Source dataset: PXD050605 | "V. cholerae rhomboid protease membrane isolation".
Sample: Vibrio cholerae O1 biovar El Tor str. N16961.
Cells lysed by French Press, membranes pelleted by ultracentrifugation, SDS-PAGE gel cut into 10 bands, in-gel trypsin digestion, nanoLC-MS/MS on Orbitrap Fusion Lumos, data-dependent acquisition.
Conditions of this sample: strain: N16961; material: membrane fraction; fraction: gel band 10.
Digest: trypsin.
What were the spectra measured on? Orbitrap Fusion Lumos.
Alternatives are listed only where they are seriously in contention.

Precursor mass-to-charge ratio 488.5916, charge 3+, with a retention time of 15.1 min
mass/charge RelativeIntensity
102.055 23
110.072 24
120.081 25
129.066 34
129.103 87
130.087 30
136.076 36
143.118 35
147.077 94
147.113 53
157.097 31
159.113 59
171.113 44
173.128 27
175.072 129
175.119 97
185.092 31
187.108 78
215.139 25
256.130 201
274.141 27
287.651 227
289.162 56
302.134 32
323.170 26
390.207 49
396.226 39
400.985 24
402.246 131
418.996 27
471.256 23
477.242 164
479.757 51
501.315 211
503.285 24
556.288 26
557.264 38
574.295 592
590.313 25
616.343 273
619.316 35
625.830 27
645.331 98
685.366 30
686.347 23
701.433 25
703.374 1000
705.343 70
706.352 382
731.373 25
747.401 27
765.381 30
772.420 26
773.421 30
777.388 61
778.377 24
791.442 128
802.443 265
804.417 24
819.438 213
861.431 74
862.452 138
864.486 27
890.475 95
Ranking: {"YRESLGIAPSSQR": "99%"}
Calculated mass: 1462.7528 Da
Precursor mass error: +0.1 ppm
Bond coverage: 6 of 12
Taxon: Vibrio cholerae
Peaks accounted for:
immonium E	102.055
immonium Y	136.076
y1	175.119
APS internal	256.130
y5(2+)	287.651
y6(2+)	323.170
y3	390.207
y4	477.242
y5-18	556.288
y5-17	557.264
y5	574.295
y6	645.331
b6	706.352
a7	791.442
b7	819.438
b8	890.475
Further peaks fit a co-eluting peptide: SSVSDVINR (2+), giving b2 175.072, b3 274.141, y2 289.162, y3 402.246, y4 501.315, y5 616.343, y6 703.374, y7 802.443